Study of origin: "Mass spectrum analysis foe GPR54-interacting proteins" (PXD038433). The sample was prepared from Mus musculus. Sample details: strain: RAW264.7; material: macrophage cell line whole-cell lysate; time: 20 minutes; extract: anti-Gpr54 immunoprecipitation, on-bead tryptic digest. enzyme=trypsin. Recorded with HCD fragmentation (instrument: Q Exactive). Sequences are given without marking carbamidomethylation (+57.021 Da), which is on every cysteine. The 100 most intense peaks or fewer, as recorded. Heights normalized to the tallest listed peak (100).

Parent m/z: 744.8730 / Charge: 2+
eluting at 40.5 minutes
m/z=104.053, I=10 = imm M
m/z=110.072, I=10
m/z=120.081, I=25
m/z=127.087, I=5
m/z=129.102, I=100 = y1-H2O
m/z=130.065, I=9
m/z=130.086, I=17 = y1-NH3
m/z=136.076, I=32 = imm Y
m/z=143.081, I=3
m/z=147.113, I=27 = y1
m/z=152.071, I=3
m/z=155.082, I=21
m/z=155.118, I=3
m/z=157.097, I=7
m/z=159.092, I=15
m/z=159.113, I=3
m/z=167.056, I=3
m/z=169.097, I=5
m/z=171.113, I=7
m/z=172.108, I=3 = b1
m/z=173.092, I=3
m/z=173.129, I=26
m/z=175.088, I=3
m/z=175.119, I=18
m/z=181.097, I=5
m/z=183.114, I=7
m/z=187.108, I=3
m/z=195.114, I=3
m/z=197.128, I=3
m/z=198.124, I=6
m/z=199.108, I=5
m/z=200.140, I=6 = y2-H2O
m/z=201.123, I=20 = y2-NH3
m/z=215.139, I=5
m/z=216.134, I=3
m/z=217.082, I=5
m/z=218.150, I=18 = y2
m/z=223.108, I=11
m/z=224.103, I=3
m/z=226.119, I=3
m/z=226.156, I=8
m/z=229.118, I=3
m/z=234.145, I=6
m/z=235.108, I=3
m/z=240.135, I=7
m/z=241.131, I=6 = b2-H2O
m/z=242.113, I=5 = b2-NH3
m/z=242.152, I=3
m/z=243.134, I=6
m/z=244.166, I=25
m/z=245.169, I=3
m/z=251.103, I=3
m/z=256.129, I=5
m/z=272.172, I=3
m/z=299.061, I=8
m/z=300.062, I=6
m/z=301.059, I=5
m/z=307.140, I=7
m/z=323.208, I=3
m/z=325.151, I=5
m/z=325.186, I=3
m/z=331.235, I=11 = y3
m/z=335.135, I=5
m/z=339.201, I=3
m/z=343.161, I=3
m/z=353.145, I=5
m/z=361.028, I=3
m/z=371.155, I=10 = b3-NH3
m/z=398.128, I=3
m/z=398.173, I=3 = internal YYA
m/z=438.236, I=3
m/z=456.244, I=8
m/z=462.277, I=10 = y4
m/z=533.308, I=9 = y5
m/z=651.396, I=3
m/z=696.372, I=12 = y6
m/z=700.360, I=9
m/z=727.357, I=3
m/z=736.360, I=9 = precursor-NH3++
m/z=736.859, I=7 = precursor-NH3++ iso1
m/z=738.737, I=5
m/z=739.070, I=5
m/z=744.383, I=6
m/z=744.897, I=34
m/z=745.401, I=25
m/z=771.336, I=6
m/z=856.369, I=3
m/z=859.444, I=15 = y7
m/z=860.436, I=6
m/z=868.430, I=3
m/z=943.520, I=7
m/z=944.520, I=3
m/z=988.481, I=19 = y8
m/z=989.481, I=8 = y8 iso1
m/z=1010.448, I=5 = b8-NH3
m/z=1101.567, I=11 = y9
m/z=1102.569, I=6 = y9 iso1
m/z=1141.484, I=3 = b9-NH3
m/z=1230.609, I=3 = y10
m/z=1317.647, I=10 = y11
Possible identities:
1. (carb)-KSEIEYYAMLAK - fairly confident, 90%
PTMs: carbamylation on the N-terminus
Molecular formula: C67H105N15O21S
Monoisotopic mass: 1487.7330 Da
Share of listed intensity explained: 45%
Cleavages seen: 11 of 11
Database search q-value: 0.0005
Species: Mus musculus